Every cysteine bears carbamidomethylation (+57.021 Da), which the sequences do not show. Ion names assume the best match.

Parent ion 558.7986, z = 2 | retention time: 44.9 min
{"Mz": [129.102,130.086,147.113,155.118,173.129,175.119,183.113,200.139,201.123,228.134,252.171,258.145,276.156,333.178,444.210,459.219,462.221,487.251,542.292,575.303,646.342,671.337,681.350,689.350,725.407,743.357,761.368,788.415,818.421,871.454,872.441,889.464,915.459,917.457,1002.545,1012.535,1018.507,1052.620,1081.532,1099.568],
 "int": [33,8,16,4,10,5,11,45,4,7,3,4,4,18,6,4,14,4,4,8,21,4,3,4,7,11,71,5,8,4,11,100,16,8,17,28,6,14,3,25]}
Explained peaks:
147.113: y1
276.156: y2
333.178: y3
462.221: y4
575.303: y5
646.342: y6
761.368: y7
889.464: y8
1002.545: y9
228.134: b2
542.292: b5
129.102: y1-H2O
130.086: y1-NH3
258.145: y2-H2O
444.210: y4-H2O
743.357: y7-H2O
871.454: y8-H2O
872.441: y8-NH3
200.139: a2
Match: NLKDAIEGEK
Confidence in the match: 99%
Modifications: none
Matched intensity: 70%
Backbone bonds with an ion: 9 of 9
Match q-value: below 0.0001
From protein: ATP synthase subunit b (g.19717, A0A1B6FY04)

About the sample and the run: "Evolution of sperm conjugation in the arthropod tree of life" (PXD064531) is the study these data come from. Recorded for this sample: organism: Cuerna striata; material: spermatostyles (pooled from several males); extract: SDS-PAGE gel slice, in-gel tryptic digest; fraction: gel slice 2. Cleaved with trypsin. The instrument used was Orbitrap Fusion Lumos.